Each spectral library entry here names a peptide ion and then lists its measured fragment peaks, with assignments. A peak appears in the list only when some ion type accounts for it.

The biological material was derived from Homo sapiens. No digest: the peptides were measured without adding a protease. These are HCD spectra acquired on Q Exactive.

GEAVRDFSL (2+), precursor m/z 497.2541
<pre>
- (72.08 231) [Imm-V]
- (84.05 100) [Imm-E-H2O]
- (86.10 902) [Imm-L/I]
- (102.06 151) [Imm-E]
- (120.08 290) [Imm-F]
- (132.10 728) [y1]
- (159.08 691) [a2]
- (173.09 78) [int. EA-CO]
- (187.07 748) [b2]
- (201.09 113) [int. EA]
- (201.12 64) [y2-H2O]
- (219.13 388) [y2]
- (235.11 52) [int. FS]
- (258.11 217) [b3]
- (263.10 62) [int. DF]
- (513.28 59) [b5]
- (628.30 151) [b6]
- (637.33 256) [y5]
- (736.40 322) [y6]
- (747.38 137) [a7]
- (775.37 284) [b7]
- (789.43 53) [y7-H2O]
- (807.43 1000) [y7]
- (834.41 91) [a8]
- (844.40 140) [b8-H2O]
- (862.40 392) [b8]
</pre>
Assignment confidence: near certain